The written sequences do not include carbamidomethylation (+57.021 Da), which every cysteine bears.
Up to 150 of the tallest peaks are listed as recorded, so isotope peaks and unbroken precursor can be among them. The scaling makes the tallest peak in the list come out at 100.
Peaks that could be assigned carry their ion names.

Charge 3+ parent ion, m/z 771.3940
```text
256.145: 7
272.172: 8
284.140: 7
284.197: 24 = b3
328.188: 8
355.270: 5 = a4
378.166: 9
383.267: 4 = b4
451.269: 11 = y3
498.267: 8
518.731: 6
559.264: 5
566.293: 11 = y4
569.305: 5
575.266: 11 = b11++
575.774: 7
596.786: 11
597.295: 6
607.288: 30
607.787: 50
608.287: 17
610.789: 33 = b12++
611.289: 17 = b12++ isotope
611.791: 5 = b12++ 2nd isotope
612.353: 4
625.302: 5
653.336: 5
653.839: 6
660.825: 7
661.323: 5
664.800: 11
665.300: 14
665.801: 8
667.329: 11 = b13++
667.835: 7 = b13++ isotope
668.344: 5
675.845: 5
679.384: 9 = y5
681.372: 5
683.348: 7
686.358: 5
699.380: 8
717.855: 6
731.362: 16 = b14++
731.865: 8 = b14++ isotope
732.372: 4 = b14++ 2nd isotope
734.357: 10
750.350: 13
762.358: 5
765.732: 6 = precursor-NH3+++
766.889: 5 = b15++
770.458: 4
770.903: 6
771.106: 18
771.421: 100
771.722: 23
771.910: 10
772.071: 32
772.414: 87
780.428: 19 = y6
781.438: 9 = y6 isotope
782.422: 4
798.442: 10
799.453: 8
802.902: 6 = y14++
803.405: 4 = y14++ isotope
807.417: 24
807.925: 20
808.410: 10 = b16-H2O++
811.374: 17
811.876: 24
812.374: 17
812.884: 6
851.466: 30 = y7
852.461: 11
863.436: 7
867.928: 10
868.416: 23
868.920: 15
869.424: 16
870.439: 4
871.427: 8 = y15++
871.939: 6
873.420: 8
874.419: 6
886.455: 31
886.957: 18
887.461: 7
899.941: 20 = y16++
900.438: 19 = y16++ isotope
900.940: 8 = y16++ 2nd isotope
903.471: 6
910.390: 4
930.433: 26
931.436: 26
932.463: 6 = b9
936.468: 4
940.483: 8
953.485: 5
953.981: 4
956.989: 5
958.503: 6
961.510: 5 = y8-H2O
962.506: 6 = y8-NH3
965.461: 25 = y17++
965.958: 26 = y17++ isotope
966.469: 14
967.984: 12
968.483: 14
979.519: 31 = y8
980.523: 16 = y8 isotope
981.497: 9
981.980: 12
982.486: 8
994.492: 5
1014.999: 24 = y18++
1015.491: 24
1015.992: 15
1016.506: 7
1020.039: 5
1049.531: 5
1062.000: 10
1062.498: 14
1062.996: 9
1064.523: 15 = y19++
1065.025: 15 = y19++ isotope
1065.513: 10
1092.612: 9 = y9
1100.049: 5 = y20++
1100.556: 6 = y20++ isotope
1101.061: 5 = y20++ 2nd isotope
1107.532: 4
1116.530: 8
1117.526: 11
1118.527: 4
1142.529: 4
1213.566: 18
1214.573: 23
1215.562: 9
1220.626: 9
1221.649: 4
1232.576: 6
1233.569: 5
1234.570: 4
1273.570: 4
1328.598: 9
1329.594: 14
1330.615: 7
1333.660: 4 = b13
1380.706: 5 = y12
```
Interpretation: LAVVMGHSHCGAIQATLDYLR, 0.99
Modified residues: only the fixed ones
Mass error: +1.6 ppm
Bond coverage: 16 of 20
From protein: Carbonic anhydrase (MXAN_0617, Q1DEN8)
Residues the ladder does not order: S8-H9, C10-G11, Y19-R21

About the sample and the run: Source species: Myxococcus xanthus DK 1622. Conditions of this sample: strain: DK1622 background; material: cells. Proteins were subjected to digestion with trypsin. The peptide ions were fragmented by HCD; the mass spectrometer was Orbitrap Exploris 480.